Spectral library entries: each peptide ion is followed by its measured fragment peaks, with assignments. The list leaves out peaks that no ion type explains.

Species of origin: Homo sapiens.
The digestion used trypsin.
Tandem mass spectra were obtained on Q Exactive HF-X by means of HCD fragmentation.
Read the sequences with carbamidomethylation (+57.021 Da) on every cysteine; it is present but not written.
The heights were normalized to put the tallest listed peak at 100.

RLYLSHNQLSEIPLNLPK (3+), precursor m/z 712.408
[110.072, 21] immonium H
[129.103, 25] y1-H2O
[136.076, 26] immonium Y
[147.114, 23] y1
[244.166, 65] y2
[325.187, 27] internal PLN
[357.250, 11] y3
[442.744, 50] b7++
[498.259, 11] b8-NH3++
[506.771, 100] b8++
[563.314, 20] b9++
[563.816, 22] b9++ 13C
[662.342, 29] b11-H2O++
[671.349, 45] b11++
[681.428, 43] y6
[706.736, 12] prec-NH3+++
[727.894, 21] b12++
[770.435, 22] b6
[1010.581, 29] y9
[1123.668, 16] y10
Probability: 99%